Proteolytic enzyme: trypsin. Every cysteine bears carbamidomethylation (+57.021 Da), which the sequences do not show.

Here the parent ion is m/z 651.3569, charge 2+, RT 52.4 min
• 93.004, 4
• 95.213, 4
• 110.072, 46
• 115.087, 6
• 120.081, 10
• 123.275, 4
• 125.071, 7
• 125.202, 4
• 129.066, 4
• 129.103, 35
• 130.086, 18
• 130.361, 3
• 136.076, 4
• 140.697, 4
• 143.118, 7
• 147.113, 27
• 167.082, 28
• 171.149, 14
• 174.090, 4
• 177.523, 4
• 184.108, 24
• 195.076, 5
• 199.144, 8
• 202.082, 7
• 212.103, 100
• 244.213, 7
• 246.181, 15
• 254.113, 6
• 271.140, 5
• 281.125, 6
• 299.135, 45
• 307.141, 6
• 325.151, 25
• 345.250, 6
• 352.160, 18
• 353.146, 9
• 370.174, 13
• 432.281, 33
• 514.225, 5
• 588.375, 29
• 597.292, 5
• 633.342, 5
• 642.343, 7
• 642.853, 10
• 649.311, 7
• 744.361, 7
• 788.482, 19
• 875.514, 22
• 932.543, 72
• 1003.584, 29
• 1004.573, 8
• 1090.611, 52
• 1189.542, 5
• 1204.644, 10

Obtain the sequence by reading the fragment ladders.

The precursor m/z of 651.3569 at charge 2+ translates to a neutral mass of 1300.699 Da.

y ions read from the C-terminal end; the starting point is water plus a proton (19.018):
y1 147.113: +128.095 = K
y2 246.181: +99.068 = V
y3 345.250: +99.069 = V
y4 432.281: +87.031 = S
y? 588.375: +156.094 = a gap consistent with R, or G + V
y? 788.482: +200.107 = a gap consistent with L/I + S, or T + V
y? 875.514: +87.032 = S
y? 932.543: +57.029 = G
y? 1003.584: +71.041 = A
y? 1090.611: +87.027 = S
y? 1204.644: +114.033 = N
Delta mass, final y ion to intact peptide (MH+): 97.06 = P

b series | from N-terminus | start H+ (1.007):
b2 212.103: +211.096 = a gap consistent with N + P
b3 299.135: +87.032 = S
b4 370.174: +71.039 = A
b6 514.225: +144.051 = a gap consistent with G + S

What the steps support is PNSAGS[200.107][156.094]SVVK; they leave the rest open.

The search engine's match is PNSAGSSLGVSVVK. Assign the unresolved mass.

- SL: calculated 200.116, observed 200.107
- GV: calculated 156.090, observed 156.094
Peptide mass: 1300.699 Da (calculated).

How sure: near certain
Labelled peaks: 212.10 [b2] | 932.54 [y10] | 1090.61 [y12] | 299.14 [b3] | 129.10 [y1-H2O] | 432.28 [y4] | 588.38 [y6] | 1003.58 [y11] | 147.11 [y1] | 184.11 [a2] | 875.51 [y9] | 788.48 [y8] | 130.09 [y1-NH3] | 352.16 [b4-H2O] | 246.18 [y2] | 171.15 [int VV-CO] | 370.17 [b4] | 642.85 [prec-NH3^2+] | 1204.64 [y13] | 353.15 [b4-NH3] | 199.14 [int VV] | 202.08 [int NS] | 642.34 [prec-H2O^2+] | 281.13 [b3-H2O] | 345.25 [y3] | 514.23 [b6] | 195.08 [b2-NH3] | 271.14 [a3] | 129.07 [int AG]